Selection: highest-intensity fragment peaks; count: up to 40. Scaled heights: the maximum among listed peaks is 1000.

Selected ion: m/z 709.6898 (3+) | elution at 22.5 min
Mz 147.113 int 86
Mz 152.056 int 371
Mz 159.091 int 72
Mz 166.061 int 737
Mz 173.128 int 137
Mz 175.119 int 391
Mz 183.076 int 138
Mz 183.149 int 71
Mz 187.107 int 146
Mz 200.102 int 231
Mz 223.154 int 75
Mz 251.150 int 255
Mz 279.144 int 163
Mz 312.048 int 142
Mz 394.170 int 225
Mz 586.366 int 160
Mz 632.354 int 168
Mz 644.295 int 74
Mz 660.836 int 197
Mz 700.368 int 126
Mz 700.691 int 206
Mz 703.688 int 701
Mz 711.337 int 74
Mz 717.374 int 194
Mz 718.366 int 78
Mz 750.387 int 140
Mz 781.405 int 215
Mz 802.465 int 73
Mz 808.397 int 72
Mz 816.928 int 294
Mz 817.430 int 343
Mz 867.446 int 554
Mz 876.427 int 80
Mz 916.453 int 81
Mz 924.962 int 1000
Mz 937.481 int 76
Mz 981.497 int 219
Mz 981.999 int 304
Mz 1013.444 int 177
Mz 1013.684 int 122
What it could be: {"(+27.99)-HIDTAQIYGNERDVGAAIR": 0.85}
Modified residues: formylation on the N-terminus
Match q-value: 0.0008
Measured neutral mass: 2126.048 Da
What each peak is:
924.96 → y(17)^2
166.06 → b(1)
703.69 → parent-H2O^3
867.45 → y(16)^2
175.12 → y(1)
817.43 → y(15)^2 isotope
982.00 → y(18)^2 isotope
816.93 → y(15)^2
251.15 → a(2)
200.10 → int(AQ)
394.17 → b(3)
981.50 → y(18)^2
781.41 → y(14)^2
660.84 → y(12)^2
717.37 → y(13)^2
279.14 → b(2)
586.37 → y(6)
916.45 → y(17)-NH3^2

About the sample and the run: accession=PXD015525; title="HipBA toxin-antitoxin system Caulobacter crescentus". In terms of species, the sample is from Caulobacter vibrioides NA1000. Recorded for this sample: strain: NA1000; material: cells; genotype: wild type; time: exponential phase; medium: PYE; extract: SCX fraction, IMAC phosphopeptide enrichment. The proteins underwent trypsin digestion. The measurements used Q Exactive as the mass spectrometer and HCD for fragmentation.